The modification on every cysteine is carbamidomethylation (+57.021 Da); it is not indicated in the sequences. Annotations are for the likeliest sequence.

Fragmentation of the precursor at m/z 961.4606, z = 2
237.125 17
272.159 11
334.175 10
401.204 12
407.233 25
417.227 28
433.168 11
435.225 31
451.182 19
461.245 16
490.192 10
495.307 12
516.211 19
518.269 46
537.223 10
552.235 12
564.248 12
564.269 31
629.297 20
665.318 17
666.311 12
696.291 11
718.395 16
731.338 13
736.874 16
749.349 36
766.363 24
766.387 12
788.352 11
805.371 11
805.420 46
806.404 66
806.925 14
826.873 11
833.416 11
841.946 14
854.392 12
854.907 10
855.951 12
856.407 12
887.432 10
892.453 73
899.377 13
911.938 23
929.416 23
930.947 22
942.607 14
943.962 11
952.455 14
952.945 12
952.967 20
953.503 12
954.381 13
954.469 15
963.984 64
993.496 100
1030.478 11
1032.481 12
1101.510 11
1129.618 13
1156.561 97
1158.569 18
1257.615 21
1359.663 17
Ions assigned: no assignments
Proposed sequence: unknown

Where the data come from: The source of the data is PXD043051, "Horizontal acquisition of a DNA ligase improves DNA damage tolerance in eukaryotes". Species of origin: Adineta vaga. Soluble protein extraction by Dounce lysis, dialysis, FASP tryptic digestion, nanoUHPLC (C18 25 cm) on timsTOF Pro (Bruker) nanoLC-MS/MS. Conditions of this sample: material: whole animal soluble protein extract. The protein sample was treated with trypsin for digestion. The data come from timsTOF Pro.